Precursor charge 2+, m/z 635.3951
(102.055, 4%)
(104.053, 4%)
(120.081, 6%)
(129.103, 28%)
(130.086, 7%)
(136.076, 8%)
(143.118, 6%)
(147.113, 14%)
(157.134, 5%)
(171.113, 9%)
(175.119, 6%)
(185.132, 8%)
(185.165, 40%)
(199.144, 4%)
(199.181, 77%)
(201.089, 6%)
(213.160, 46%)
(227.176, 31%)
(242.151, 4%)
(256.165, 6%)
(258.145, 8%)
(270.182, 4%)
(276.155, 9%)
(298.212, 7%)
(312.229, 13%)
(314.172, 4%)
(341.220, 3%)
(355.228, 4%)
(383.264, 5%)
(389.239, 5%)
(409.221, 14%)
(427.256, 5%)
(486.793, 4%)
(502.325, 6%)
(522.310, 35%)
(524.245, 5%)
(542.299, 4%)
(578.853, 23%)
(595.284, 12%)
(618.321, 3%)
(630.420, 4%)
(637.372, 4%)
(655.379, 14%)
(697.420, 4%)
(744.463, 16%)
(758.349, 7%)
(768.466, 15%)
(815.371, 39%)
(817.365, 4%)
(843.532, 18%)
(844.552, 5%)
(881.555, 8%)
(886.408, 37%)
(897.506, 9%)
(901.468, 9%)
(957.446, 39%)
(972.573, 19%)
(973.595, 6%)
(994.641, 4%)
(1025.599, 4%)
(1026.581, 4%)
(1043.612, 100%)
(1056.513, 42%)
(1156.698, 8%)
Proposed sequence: IIAEVNKLIEK
Confidence: 99%
PTMs: none
Precursor mass error: +4.1 ppm
Explained intensity: 52%
Protein: Elongation factor 2 (fusA, Q6LXI2)
Residues: 171-181
Species: Methanococcus maripaludis
Order not fixed by the main ion series: none
Peak assignments:
y1: 147.113
y2: 276.155
y3: 389.239
y4: 502.325
y5: 630.420
y6: 744.463
y7: 843.532
y8: 972.573
y8^2: 486.793
y9: 1043.612
y9^2: 522.310
y10: 1156.698
y10^2: 578.853
b2: 227.176
b3: 298.212
b4: 427.256
b7: 768.466
b8: 881.555
b9: 994.641
y1-18: 129.103
y1-17: 130.086
y2-18: 258.145
y9-18: 1025.599
y9-17: 1026.581
a2: 199.181
int. AE: 201.089
int. IAE: 314.172
Imm-E: 102.055
Likely co-fragmented peptide: IVVAAGYADAYR, charge 2, m/z 634.84; its peaks: y1 175.119, b2 213.160, b3 312.229, b4 383.264, y3 409.221, y4 524.245, y5 595.284, y6 758.349, y7 815.371, y8 886.408, y9 957.446, y10 1056.513

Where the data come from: Species listed for the study: Nitratidesulfovibrio vulgaris str. Hildenborough and Methanococcus maripaludis S2. Conditions of this sample: treatment: monoculture; material: whole cells; medium: CCMA medium, anaerobic, 37 °C; time: stationary phase. Proteolysis was carried out with trypsin. Which instrument and fragmentation? Orbitrap Exploris 480 and HCD.